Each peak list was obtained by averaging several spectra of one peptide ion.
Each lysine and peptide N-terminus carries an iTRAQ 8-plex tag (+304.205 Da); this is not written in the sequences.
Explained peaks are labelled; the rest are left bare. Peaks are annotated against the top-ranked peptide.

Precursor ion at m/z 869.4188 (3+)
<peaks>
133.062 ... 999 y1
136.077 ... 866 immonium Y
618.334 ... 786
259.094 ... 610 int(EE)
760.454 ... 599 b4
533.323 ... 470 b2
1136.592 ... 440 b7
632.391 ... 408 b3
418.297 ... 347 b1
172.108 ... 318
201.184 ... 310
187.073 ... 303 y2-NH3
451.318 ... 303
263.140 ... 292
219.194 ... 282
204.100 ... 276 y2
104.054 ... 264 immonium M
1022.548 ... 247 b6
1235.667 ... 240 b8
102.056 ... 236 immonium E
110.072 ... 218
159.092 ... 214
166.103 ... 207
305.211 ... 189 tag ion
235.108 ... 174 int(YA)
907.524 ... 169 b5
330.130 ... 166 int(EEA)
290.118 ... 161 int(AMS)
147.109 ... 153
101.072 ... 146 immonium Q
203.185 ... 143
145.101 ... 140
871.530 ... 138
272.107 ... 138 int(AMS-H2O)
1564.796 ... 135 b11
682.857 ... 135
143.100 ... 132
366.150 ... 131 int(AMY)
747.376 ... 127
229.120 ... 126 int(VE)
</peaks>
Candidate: LDVQFDNVEEAIAMSAMYAAN
Probability: 0.99
PTMs: only the fixed ones | Intensity explained: 67% | From protein: Pyruvate kinase II (pykA, P21599) | Residues: 354-374 | Species: Escherichia coli | Order taken from the database: E9-A11, I12-A19

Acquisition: Organism: Escherichia coli. Ion dissociation was performed by HCD.